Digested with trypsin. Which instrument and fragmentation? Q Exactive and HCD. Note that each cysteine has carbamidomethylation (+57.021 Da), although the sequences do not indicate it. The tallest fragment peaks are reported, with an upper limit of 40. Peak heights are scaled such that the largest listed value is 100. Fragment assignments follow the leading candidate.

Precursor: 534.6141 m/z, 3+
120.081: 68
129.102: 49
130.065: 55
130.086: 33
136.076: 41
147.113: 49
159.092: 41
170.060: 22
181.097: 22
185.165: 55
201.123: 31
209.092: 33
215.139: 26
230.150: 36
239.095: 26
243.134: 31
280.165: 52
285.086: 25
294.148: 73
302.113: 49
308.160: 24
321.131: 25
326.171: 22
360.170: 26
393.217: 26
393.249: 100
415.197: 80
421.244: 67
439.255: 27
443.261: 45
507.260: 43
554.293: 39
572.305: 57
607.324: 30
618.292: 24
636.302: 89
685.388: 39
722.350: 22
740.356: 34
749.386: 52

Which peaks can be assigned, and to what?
{"147.11": "y1+", "294.15": "y2+", "393.22": "y3+", "507.26": "y4+", "636.30": "y5+", "749.39": "y6+", "326.17": "b3+", "439.26": "b4+", "740.36": "b6+", "129.10": "y1-H2O+", "130.09": "y1-NH3+", "230.15": "y2-CH4SO+", "443.26": "y4-CH4SO+", "572.31": "y5-CH4SO+", "618.29": "y5-H2O+", "685.39": "y6-CH4SO+", "209.09": "b2-H2O+", "308.16": "b3-H2O+", "421.24": "b4-H2O+", "607.32": "b5-H2O+", "722.35": "b6-H2O+", "215.14": "internal LE-CO", "243.13": "internal LE", "302.11": "internal WD", "415.20": "internal IWD", "159.09": "imm(W)"}

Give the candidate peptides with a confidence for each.
- EPVIWDILENVM(ox)K, probability 99%